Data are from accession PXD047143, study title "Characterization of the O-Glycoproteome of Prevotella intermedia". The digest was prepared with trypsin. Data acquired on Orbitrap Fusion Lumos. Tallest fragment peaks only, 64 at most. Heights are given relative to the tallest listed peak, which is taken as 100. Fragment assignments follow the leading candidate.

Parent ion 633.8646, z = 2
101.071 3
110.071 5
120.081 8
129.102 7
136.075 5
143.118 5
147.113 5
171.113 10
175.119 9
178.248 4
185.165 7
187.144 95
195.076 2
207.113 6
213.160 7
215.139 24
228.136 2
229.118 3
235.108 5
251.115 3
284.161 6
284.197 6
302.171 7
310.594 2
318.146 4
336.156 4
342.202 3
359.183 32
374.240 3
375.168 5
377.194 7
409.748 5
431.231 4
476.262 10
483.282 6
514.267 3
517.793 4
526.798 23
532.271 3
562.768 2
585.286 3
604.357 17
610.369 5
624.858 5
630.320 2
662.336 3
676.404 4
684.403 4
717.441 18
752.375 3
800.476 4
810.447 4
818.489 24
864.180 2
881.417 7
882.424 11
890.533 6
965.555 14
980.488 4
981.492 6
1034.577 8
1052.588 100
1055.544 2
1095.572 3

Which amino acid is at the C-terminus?
Arginine, R.

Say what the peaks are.
1052.59: y8, 187.14: a2, 359.18: y2-H2O, 215.14: b2, 818.49: y6, 526.80: y8++, 717.44: y5, 604.36: y4, 965.56: y7, 476.26: y3, 175.12: y1, 1034.58: y8-H2O, 120.08: immonium F, 302.17: b3, 377.19: y2, 207.11: internal SF-CO, 890.53: b8, 483.28: y7++, 284.16: b3-H2O, 235.11: internal SF, 624.86: prec-H2O++, 409.75: y6++, 336.16: internal SFT, 318.15: internal SFT-H2O, 431.23: b4-H2O, 517.79: y8-H2O++, 800.48: y6-H2O, 532.27: b5-H2O

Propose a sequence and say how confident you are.
TISFTLKVW[Oxidation]R
How sure: good
Close rivals: nothing close

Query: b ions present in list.
b2, b3 and b8.

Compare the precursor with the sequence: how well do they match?
Calculation gives m/z 633.8639, hence an error of +1.1 ppm.